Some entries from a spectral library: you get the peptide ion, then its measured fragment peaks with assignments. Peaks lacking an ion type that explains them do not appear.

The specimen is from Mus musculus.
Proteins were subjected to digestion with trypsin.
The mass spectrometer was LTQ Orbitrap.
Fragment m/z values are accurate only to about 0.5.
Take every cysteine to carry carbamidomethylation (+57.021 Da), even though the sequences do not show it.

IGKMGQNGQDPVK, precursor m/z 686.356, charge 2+
228.3 [18%] <y2-H2O>
282.3 [8%] <b3-NH3>
299.3 [33%] <b3>
430.3 [19%] <b4>
441.4 [5%] <y4-NH3>
458.4 [31%] <y4>
459.5 [5%] <y4 iso1>
487.4 [6%] <b5>
586.4 [23%] <y5>
677.1 [86%] <precursor-H2O^2+>
786.4 [55%] <b8>
885.6 [14%] <y8>
914.5 [32%] <b9>
925.6 [5%] <y9-NH3>
942.6 [90%] <y9>
1001.5 [8%] <a10>
1073.7 [100%] <y10>
Conf.: 95%